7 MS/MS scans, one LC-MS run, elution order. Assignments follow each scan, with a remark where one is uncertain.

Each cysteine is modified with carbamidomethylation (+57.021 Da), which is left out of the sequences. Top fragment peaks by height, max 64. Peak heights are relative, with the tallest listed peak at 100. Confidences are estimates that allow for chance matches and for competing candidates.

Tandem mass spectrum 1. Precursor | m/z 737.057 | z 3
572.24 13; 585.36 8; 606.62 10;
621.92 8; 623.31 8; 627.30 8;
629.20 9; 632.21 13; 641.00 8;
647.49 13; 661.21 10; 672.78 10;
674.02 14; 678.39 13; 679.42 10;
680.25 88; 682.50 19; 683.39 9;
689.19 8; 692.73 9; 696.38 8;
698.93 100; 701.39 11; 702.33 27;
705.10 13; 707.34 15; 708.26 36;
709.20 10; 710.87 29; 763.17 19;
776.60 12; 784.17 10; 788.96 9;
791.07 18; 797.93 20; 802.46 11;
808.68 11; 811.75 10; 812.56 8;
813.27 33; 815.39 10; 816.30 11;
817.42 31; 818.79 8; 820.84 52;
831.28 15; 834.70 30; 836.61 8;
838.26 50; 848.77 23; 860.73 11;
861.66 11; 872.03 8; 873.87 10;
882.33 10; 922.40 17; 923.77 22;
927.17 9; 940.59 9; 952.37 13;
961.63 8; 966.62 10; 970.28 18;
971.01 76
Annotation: 813.27 (y15(2+)), 848.77 (y16(2+)), 971.01 (y18(2+)), 698.93 (y20(3+)), 585.36 (b6)
Top candidate: DGPPFATGRPHHGHLLASTIK
Confidence: 55%
Alternatives: none

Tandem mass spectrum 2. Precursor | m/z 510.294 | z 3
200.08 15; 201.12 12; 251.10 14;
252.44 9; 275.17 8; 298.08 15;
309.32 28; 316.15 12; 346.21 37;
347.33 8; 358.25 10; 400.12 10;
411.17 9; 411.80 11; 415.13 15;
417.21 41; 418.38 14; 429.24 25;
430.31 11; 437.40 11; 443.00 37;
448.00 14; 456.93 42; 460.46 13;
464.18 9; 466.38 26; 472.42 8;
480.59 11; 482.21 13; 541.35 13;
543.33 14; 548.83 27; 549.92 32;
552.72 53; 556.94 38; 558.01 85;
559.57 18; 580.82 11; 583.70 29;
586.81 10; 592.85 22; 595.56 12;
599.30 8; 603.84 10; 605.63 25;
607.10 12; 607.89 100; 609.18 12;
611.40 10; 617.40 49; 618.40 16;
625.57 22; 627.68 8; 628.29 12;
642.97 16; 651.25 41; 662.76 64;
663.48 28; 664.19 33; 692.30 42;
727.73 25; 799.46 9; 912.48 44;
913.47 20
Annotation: 275.17 (y3), 346.21 (y4), 417.21 (y5), 617.40 (y7), 309.32 (y7(2+)), 558.01 (y12(2+)), 664.19 (y14(2+)), 443.00 (y14(3+)), 472.42 (y15(3+)), 316.15 (b3), 415.13 (b4), 543.33 (b5), 799.46 (b8), 912.48 (b9), 456.93 (b9(2+)), 556.94 (b11(2+)), 692.30 (b14(2+)), 727.73 (b15(2+)), 599.30 (y7-H2O), 298.08 (b3-H2O), 400.12 (b8(2+) or y5-NH3), 418.38 (y5 M+1), 618.40 (y7 M+1), 913.47 (b9 M+1)
Top candidate: DSLVQKAGIISAAKAG
Confidence: 99%
Alternatives: none
Mods: none
Protein match: Elongation factor 2 (eft201, O14460)

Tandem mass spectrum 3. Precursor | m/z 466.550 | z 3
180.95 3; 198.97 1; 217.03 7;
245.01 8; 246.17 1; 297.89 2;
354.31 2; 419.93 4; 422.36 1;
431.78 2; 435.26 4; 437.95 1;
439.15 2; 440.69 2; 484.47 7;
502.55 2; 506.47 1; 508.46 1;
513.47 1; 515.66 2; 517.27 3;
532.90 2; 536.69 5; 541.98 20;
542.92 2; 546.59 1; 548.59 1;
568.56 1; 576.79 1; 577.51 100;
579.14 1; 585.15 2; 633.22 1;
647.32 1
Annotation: 354.31 (y6(2+)), 419.93 (y7(2+)), 484.47 (y8(2+)), 541.98 (y9(2+)), 577.51 (y10(2+)), 245.01 (b2), 532.90 (y9-H2O(2+)), 217.03 (a2)
Top candidate: DEADEMLSRGFK
Confidence: 99%
Alternatives: none
Mods: none
Protein match: ATP-dependent RNA helicase eIF4A (tif1, P47943)

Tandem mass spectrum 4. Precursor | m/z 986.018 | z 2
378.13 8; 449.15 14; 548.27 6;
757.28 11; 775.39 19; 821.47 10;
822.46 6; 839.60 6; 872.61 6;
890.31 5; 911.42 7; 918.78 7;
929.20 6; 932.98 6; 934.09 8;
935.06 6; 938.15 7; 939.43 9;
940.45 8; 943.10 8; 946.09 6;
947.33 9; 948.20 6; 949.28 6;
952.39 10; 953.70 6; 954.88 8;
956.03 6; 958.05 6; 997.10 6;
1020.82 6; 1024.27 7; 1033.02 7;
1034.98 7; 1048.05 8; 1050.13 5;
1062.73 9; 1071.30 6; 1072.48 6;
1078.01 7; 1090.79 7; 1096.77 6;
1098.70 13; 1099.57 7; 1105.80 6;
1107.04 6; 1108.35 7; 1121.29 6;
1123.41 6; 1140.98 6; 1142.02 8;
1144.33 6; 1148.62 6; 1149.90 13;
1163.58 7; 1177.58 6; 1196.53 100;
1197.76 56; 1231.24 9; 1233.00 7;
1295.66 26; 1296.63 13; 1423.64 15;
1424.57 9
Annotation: 1196.53 (y11), 1295.66 (y12), 1423.64 (y13), 378.13 (b3), 449.15 (b4), 548.27 (b5), 775.39 (b7), 757.28 (b7-H2O), 1296.63 (y12 M+1), 1424.57 (y13 M+1)
Top candidate: DYVAVKVPQFSFSRLSGA
Confidence: 90%
Alternatives: none
Mods: none
Protein match: Multifunctional protein ura1 (ura1, Q09794)

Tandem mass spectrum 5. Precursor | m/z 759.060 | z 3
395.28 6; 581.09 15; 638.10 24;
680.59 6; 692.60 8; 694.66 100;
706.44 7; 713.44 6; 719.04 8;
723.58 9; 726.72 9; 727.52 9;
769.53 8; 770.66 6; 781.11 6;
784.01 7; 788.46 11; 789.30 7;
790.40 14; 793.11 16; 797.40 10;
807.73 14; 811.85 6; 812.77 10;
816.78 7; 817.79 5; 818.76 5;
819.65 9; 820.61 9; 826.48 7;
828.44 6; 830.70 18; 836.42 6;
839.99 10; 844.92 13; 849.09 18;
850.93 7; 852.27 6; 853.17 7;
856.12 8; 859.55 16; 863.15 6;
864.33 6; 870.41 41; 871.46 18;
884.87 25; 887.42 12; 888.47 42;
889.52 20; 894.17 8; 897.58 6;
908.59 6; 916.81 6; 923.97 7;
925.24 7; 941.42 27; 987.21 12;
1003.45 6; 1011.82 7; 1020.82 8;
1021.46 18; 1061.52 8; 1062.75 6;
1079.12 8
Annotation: 395.28 (y3), 888.47 (y8), 1061.52 (b10), 581.09 (b11(2+)), 638.10 (b12(2+)), 694.66 (b13(2+)), 849.09 (b16(2+)), 884.87 (b17(2+)), 941.42 (b18(2+)), 1021.46 (b19(2+)), 870.41 (y8-H2O), 839.99 (b16-H2O(2+)), 871.46 (y8-H2O M+1), 889.52 (y8 M+1)
Top candidate: DAQAIKEASFVNIPVIALCDT
Confidence: 90%
Alternatives: none
Mods: only the fixed ones

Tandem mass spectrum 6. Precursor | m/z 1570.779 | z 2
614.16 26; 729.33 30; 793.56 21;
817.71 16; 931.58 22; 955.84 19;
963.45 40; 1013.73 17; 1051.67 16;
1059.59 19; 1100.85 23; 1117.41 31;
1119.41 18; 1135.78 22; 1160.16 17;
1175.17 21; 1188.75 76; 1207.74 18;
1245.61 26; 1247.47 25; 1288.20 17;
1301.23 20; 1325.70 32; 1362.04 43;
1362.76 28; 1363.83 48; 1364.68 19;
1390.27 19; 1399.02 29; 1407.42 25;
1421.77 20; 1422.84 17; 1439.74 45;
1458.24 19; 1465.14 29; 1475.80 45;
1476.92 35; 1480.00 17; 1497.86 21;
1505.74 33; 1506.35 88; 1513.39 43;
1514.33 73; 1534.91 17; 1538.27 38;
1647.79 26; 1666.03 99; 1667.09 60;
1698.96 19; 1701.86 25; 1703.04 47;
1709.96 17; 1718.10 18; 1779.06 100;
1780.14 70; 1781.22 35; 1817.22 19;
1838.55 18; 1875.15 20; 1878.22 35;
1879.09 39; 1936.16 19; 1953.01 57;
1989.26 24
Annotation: 793.56 (y8), 1188.75 (y12), 1325.70 (y13), 1439.74 (y14), 1666.03 (y16), 1779.06 (y17), 1878.22 (y18), 1465.14 (y28(2+)), 1513.39 (y29(2+)), 729.33 (b7), 963.45 (b9), 1135.78 (b11), 1362.76 (b13), 1475.80 (b14), 1701.86 (b16), 1953.01 (b18), 1363.83 (b26(2+)), 1421.77 (y14-H2O), 1534.91 (y15-H2O), 1117.41 (b11-H2O), 1245.61 (b12-H2O), 1407.42 (b27(2+) or y27-H2O(2+)), 1422.84 (y14-H2O M+1), 1476.92 (b14 M+1), 1667.09 (y16 M+1), 1780.14 (y17 M+1), 1879.09 (y18 M+1)
Top candidate: DPPMGCASFTAQVIILNHPGQISAGYSPVL
Confidence: 90%
Alternatives: none
Mods: only the fixed ones

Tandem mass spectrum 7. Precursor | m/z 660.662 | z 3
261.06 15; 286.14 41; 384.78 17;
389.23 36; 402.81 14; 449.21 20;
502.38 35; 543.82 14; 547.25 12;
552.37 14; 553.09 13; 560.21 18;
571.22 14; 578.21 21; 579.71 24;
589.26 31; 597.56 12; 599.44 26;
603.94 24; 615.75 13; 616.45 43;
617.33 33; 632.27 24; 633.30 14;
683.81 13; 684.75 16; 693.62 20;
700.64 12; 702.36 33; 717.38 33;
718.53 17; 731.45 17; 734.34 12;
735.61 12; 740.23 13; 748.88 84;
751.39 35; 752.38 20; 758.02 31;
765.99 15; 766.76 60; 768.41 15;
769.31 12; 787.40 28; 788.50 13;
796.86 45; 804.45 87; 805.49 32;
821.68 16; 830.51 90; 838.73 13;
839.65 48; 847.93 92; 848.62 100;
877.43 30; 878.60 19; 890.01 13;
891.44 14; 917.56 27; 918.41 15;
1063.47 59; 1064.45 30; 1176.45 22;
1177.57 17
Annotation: 261.06 (y2), 389.23 (y3), 502.38 (y4), 616.45 (y5), 717.38 (y6), 804.45 (y7), 402.81 (y7(2+)), 917.56 (y8), 552.37 (y9(2+)), 702.36 (y12(2+)), 766.76 (y13(2+)), 847.93 (y14(2+)), 286.14 (b3), 449.21 (b4), 578.21 (b5), 877.43 (b8), 1063.47 (b9), 1176.45 (b10), 589.26 (b10(2+)), 632.27 (b11(2+)), 796.86 (b14(2+)), 787.40 (y7-NH3 or b14-H2O(2+)), 718.53 (y6 M+1), 805.49 (y7 M+1), 878.60 (b8 M+1), 918.41 (y8 M+1), 1064.45 (b9 M+1), 1177.57 (b10 M+1)
Top candidate: DGLYEGLEWLSTNLKNQ
Confidence: 99%
Alternatives: none
Mods: none
Protein match: ADP-ribosylation factor 1 (arf1, P36579)

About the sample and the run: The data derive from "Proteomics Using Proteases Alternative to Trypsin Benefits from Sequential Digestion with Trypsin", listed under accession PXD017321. Species sampled: Schizosaccharomyces pombe OY26. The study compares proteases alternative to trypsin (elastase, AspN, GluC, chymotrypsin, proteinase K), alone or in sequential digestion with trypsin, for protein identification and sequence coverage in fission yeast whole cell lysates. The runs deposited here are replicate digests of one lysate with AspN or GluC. Recorded for this sample: strain: oy26; material: whole cell lysate; extract: in-gel digest with AspN. Digestion protease: Asp-N. Which instrument and fragmentation? LTQ Orbitrap Elite and CID. Fragment tolerance: 0.5 m/z.